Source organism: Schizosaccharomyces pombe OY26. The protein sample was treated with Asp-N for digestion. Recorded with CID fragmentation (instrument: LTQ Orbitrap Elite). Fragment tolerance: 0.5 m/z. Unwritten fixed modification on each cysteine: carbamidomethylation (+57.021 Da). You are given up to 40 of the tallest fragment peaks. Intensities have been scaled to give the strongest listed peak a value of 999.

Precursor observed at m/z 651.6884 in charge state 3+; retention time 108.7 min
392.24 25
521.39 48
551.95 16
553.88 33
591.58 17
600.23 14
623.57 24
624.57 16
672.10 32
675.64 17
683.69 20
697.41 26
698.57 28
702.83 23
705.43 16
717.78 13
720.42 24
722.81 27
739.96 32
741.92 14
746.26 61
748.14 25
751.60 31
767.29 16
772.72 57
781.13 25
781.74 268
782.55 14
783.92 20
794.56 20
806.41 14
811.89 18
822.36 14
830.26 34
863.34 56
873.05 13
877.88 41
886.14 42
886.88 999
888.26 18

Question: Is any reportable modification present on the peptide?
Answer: Negative.

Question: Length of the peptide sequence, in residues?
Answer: The peptide has 16 residues.

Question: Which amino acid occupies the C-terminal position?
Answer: Tyrosine [Y].

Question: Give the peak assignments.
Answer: y3 +PIY = 392.24; b13^2 = 781.74; b15^2 +PI = 886.88

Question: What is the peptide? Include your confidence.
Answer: DLIERIKNTPYFAPIY (99%)

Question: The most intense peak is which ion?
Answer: m/z 886.88 is b15^2: the first 15 residues (DLIERIKNTPYFAPI), charge 2+.